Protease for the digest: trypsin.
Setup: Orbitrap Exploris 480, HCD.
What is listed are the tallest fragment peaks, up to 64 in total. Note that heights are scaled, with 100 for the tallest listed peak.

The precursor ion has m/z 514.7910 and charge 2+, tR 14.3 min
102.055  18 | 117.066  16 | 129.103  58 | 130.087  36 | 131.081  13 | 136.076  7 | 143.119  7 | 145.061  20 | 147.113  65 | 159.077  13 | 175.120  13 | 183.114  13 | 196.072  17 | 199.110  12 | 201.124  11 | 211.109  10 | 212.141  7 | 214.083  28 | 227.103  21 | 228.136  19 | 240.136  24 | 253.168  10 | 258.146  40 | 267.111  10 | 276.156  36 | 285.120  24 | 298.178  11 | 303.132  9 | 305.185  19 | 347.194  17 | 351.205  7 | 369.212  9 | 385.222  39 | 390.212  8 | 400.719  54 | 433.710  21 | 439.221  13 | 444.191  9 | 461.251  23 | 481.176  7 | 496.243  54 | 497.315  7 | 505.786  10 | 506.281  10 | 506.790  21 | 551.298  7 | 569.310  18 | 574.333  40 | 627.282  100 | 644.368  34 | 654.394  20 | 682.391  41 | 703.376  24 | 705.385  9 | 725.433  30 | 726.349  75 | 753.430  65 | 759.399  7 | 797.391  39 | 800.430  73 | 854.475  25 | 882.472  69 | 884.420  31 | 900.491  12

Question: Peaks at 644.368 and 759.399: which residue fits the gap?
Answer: Observed 115.031, residue mass 115.027, matched to aspartate (D).

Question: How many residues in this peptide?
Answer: The peptide has 9 residues.

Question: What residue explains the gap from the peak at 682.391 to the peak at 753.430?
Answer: Delta = 71.039; match: alanine (A) (residue mass 71.037).

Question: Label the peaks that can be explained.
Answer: 147.113 y1, 276.156 y2, 347.194 y3, 644.368 y6, 759.399 y7, 385.222 b3, 569.310 b5, 682.391 b6, 753.430 b7, 882.472 b8, 129.103 y1-H2O, 130.087 y1-NH3, 258.146 y2-H2O, 253.168 b2-NH3, 551.298 b5-H2O, 654.394 a6, 725.433 a7, 854.475 a8, 505.786 p-H2O++, 506.281 p-NH3++, 298.178 PSL internal, 102.055 imm E

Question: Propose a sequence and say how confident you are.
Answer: LRDPSLAEK, 99%

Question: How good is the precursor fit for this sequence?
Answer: Calculated m/z 514.7904 implies an error of +1.2 ppm.

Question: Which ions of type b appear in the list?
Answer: b3, b5, b6, b7 and b8.